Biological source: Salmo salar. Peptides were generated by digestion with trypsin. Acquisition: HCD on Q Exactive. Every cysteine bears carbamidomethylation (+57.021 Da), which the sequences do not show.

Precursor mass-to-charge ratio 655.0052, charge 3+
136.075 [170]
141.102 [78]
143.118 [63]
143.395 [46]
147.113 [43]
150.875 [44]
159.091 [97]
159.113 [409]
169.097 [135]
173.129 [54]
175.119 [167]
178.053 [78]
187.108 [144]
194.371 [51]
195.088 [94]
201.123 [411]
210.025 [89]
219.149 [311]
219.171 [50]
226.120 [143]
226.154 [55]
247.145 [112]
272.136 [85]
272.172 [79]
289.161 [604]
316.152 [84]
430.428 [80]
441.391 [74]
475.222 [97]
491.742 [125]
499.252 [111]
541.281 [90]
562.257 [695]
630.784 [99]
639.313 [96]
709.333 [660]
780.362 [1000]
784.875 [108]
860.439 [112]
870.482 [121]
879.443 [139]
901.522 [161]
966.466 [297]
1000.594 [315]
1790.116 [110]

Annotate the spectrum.
780.36 y(7)
562.26 y(5)
709.33 y(6)
289.16 y(2)
201.12 internal LS
159.11 internal SV-CO
219.15 a(2)
966.47 y(9)
175.12 y(1)
187.11 internal SV
879.44 y(8)
169.10 internal SV-H2O
247.15 b(2)
475.22 y(4)
195.09 internal GH
272.14 y(2)-NH3
173.13 internal LS-CO

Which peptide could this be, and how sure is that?
FVGHTKDVLSVAFSADNR, 99%

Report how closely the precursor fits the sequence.
The theoretical m/z is 655.0059, which gives an error of -1.1 ppm.

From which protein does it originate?
Small ribosomal subunit protein RACK1 (gnb2l1, B5DFX3), residues 101 to 118; number of other genes with the same peptide: 1.